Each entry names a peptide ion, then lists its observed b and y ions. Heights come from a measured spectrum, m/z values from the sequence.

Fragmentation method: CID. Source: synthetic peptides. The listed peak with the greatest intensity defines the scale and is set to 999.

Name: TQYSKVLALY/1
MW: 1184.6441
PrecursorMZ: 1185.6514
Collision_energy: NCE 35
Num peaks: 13
393.177 17 b3
479.286 2 y4
480.209 16 b4
578.355 3 y5
608.304 41 b5
706.450 14 y6
707.372 170 b6
793.482 20 y7
820.456 229 b7
891.493 377 b8
956.545 22 y8
1004.578 999 b9
1084.604 1 y9

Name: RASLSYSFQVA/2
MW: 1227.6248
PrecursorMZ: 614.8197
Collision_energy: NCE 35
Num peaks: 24
189.123 19 y2
228.146 5 b2
258.150 1 b5^2
315.178 2 b3
317.182 14 y3
339.682 1 b6^2
383.198 1 b7^2
428.262 14 b4
456.732 9 b8^2
464.250 13 y4
515.294 18 b5
520.762 139 b9^2
551.282 24 y5
570.296 999 b10^2
678.357 39 b6
714.346 10 y6
765.389 28 b7
801.378 10 y7
912.457 43 b8
914.462 3 y8
1001.494 5 y9
1040.516 146 b9
1072.531 1 y10
1139.584 1 b10

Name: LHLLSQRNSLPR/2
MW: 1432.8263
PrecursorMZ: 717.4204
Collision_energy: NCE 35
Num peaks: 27
251.150 641 b2
272.172 330 y2
364.234 609 b3
385.256 147 y3
435.749 60 y7^2
472.288 999 y4
477.318 150 b4
479.265 126 y8^2
525.296 326 b9^2
564.350 106 b5
581.838 79 b10^2
586.331 748 y5
592.349 261 y10^2
630.365 256 b11^2
660.878 356 y11^2
692.409 405 b6
742.432 51 y6
848.510 164 b7
870.490 120 y7
957.522 212 y8
962.553 171 b8
1049.585 134 b9
1070.607 59 y9
1162.669 627 b10
1183.691 63 y10
1259.722 497 b11
1320.750 50 y11

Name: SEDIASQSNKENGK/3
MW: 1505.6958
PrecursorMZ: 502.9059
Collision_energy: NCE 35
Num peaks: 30
147.113 4 y1
159.592 1 y3^2
204.134 7 y2
217.082 999 b2
224.114 1 y4^2
288.161 8 y5^2
318.177 37 y3
332.109 561 b3
345.182 22 y6^2
388.698 57 y7^2
445.193 287 b4
447.220 29 y4
452.728 65 y8^2
496.244 168 y9^2
516.230 85 b5
575.315 9 y5
595.270 15 b11^2
603.262 18 b6
680.802 15 b13^2
689.358 40 y6
710.339 255 y13^2
731.321 5 b7
776.390 57 y7
818.353 6 b8
904.448 2 y8
932.396 1 b9
991.480 6 y9
1062.517 3 y10
1175.601 1 y11
1189.533 1 b11

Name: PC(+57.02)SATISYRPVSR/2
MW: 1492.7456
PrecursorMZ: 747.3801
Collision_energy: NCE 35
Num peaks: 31
258.091 303 b2
262.151 61 y2
345.123 139 b3
361.219 50 y3
389.222 47 y6^2
416.160 187 b4
458.272 999 y4
489.280 131 y8^2
517.208 154 b5
539.804 97 y9^2
567.274 125 b10^2
575.322 236 y10^2
614.373 194 y5
616.808 190 b11^2
618.838 547 y11^2
630.292 206 b6
660.324 141 b12^2
698.854 417 y12^2
717.324 629 b7
777.437 86 y6
864.469 299 y7
880.387 34 b8
977.553 283 y8
1036.488 784 b9
1078.600 104 y9
1133.541 76 b10
1149.637 52 y10
1232.609 65 b11
1236.670 329 y11
1319.641 501 b12
1396.700 11 y12

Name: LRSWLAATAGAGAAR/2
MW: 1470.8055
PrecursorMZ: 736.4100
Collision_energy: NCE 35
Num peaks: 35
246.156 36 y2
270.192 119 b2
287.159 11 y7^2
317.193 8 y3
357.224 130 b3
373.201 10 y9^2
374.215 45 y4
445.252 41 y5
450.259 12 b8^2
465.262 23 y11^2
502.273 181 y6
514.288 43 b10^2
543.304 94 b4
558.301 27 y12^2
573.310 224 y7
578.317 47 b12^2
613.836 52 b13^2
649.354 28 b14^2
656.388 161 b5
674.358 382 y8
679.868 146 y14^2
727.425 915 b6
745.395 433 y9
798.462 223 b7
816.432 999 y10
899.510 117 b8
929.516 511 y11
970.547 157 b9
1027.568 101 b10
1098.605 172 b11
1115.596 322 y12
1155.627 96 b12
1202.628 881 y13
1226.664 188 b13
1297.701 356 b14

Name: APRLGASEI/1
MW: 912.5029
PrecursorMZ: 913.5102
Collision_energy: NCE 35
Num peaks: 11
325.198 81 b3
419.214 11 y4
438.282 19 b4
476.235 10 y5
495.304 13 b5
566.341 53 b6
589.319 55 y6
653.373 112 b7
745.420 757 y7
782.416 999 b8
842.473 83 y8

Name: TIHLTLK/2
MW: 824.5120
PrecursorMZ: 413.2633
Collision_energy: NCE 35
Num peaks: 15
147.113 24 y1
215.139 142 b2
233.145 1 b4^2
260.197 15 y2
306.197 673 y5^2
340.211 1 b6^2
352.198 99 b3
361.245 50 y3
362.739 78 y6^2
465.282 38 b4
474.329 135 y4
566.330 20 b5
611.388 999 y5
679.414 48 b6
724.472 5 y6

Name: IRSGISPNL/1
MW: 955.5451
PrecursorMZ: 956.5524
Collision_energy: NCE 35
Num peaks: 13
270.192 5 b2
343.198 59 y3
357.224 11 b3
414.246 9 b4
430.230 66 y4
527.330 21 b5
543.314 1 y5
600.335 1 y6
614.362 57 b6
687.367 20 y7
711.415 11 b7
825.458 154 b8
843.468 999 y8

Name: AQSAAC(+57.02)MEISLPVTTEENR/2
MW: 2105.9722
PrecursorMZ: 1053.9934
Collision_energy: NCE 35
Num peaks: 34
358.172 19 b4
418.204 14 y3
429.209 16 b5
547.247 29 y4
573.293 8 y10^2
589.240 11 b6
629.836 7 y11^2
648.295 45 y5
694.357 8 y12^2
720.280 14 b7
749.342 110 y6
759.877 11 y13^2
848.411 17 y7
849.323 26 b8
875.411 41 y15^2
910.930 9 y16^2
945.464 999 y8
954.445 56 y17^2
962.407 112 b9
1018.475 32 y18^2
1058.548 11 y9
1145.580 373 y10
1162.523 133 b11
1258.664 88 y11
1259.576 69 b12
1358.644 29 b13
1387.706 68 y12
1459.692 12 b14
1518.747 54 y13
1560.740 7 b15
1678.777 28 y14
1689.782 7 b16
1749.815 16 y15
1932.868 7 b18